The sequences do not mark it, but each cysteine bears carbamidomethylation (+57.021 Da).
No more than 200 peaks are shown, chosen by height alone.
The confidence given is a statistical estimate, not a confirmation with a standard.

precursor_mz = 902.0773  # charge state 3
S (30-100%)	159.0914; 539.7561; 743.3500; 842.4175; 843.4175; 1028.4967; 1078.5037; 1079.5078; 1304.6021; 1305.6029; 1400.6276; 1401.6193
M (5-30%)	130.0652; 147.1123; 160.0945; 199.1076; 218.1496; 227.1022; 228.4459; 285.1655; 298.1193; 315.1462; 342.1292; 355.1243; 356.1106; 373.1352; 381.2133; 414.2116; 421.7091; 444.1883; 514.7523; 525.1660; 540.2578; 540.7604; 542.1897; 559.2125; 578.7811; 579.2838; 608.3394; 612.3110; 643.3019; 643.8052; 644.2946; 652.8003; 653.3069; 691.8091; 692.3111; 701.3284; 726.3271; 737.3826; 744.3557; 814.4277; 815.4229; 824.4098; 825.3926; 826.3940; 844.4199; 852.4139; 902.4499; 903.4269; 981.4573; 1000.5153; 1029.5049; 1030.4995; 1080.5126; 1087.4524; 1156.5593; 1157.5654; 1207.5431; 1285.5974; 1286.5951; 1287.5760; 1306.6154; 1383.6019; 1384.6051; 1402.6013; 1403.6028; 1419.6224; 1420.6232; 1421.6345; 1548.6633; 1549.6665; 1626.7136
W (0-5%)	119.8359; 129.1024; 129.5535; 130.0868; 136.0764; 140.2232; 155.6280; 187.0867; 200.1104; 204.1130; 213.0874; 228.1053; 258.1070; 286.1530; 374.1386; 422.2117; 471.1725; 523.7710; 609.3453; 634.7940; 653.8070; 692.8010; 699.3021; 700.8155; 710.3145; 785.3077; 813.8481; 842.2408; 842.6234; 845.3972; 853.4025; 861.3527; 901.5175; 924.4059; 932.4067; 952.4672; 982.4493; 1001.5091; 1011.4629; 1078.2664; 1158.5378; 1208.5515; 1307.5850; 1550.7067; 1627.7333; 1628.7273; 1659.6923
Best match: QREPTMVWQEDPEPEDENLYAK (confidence 99%)
Modified residues: none | Calculated monoisotopic mass: 2703.2123 Da | Mass error: -0.8 ppm | Matched intensity: 87% | Bonds covered: 18 of 21 | Taxon: Rattus norvegicus | Neutral mass: 2703.210 Da
Fragment matches: 129.1024 y1-H2O, 130.0868 y1-NH3, 136.0764 immonium Y, 147.1123 y1, 159.0914 immonium W, 160.0945 immonium W 13C, 199.1076 internal PT, 200.1104 internal PT 13C, 213.0874 internal DP, 218.1496 y2, 227.1022 internal EP, 228.1053 internal EP 13C, 258.1070 internal QE, 285.1655 b2, 286.1530 internal RE, 315.1462 internal WQ, 342.1292 internal EDP, 355.1243 internal QED-H2O, 373.1352 internal QED, 374.1386 internal QED 13C, 381.2133 y3, 414.2116 b3, 421.7091 b7^2, 422.2117 b7^2 13C, 444.1883 internal WQE, 471.1725 internal EDPE, 514.7523 b8^2, 539.7561 y9^2, 540.2578 y9^2 13C, 540.7604 y9^2 13C2, 559.2125 internal WQED, 578.7811 b9^2, 579.2838 b9^2 13C, 608.3394 y5, 609.3453 y5 13C, 612.3110 b5, 634.7940 b10-NH3^2, 643.3019 b10^2, 643.8052 y11-H2O^2, 644.2946 y11-NH3^2, 652.8003 y11^2, 653.3069 y11^2 13C, 653.8070 y11^2 13C2, 691.8091 b11-H2O^2, 692.3111 b11-H2O^2 13C, 700.8155 b11^2, 710.3145 y12^2, 726.3271 b6-NH3, 737.3826 y6, 743.3500 b6, 744.3557 b6 13C, 814.4277 a7, 824.4098 b7-H2O, 825.3926 b7-NH3, 826.3940 b7-NH3 13C, 842.4175 b7, 843.4175 b7 13C, 844.4199 b7 13C2, 852.4139 y7, 981.4573 y8, 1011.4629 b8-NH3, 1028.4967 b8, 1029.5049 b8 13C, 1030.4995 b8 13C2, 1078.5037 y9, 1079.5078 y9 13C, 1080.5126 y9 13C2, 1156.5593 b9, 1157.5654 b9 13C, 1207.5431 y10, 1208.5515 y10 13C, 1285.5974 b10, 1286.5951 b10 13C, 1287.5760 y11-NH3, 1304.6021 y11, 1305.6029 y11 13C, 1306.6154 y11 13C2, 1383.6019 b11-NH3, 1384.6051 b11-NH3 13C, 1400.6276 b11, 1401.6193 b11 13C, 1402.6013 y12-NH3, 1403.6028 y12-NH3 13C, 1419.6224 y12, 1420.6232 y12 13C, 1421.6345 y12 13C2, 1548.6633 y13, 1549.6665 y13 13C, 1626.7136 b13, 1659.6923 y14-NH3

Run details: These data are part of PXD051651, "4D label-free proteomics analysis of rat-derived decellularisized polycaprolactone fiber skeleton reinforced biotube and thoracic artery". The sample was prepared from Rattus norvegicus. Experimental condition: material: decellularized polycaprolactone fiber reinforced biotube. Enzyme: trypsin. Setup: Orbitrap Fusion, HCD.